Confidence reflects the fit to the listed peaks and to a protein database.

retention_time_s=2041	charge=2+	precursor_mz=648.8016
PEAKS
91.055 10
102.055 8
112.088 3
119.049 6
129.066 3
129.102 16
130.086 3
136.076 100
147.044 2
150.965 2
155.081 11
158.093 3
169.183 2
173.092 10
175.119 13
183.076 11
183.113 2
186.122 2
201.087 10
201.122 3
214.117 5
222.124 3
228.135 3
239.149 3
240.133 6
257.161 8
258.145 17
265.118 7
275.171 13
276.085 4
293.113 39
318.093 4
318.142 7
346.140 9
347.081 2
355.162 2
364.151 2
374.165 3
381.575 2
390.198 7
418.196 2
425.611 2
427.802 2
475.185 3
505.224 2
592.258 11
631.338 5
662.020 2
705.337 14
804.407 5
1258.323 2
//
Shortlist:
1. EAYEVLSDDQK: secure
Modifications: none | Matched intensity: 74% | Backbone bonds with an ion: 8 of 10 | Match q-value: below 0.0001 | Protein's organism: Priestia megaterium | Measured neutral mass: 1295.589 Da | Residues whose order the peaks leave open: E1-A2, Q10-K11
Fragment assignments: 275.171 is y2 | 390.198 is y3 | 505.224 is y4 | 804.407 is y7 | 201.087 is b2 | 364.151 is b3 | 592.258 is b5 | 705.337 is b6 | 129.102 is y1-H2O | 130.086 is y1-NH3 | 257.161 is y2-H2O | 258.145 is y2-NH3 | 183.076 is b2-H2O | 346.140 is b3-H2O | 475.185 is b4-H2O | 102.055 is a1 | 173.092 is a2 | 183.113 is int(LS-H2O) | 201.122 is int(LS) | 265.118 is int(YE-CO) | 293.113 is int(YE) | 318.093 is int(SDD) | 136.076 is imm. Y

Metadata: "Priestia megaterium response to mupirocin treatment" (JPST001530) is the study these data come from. Species sampled: Priestia megaterium NBRC 15308 = ATCC 14581. Experimental condition: strain: NBRC 15308 (ATCC 14581). Protease for the digest: trypsin. MS instrument: Q Exactive.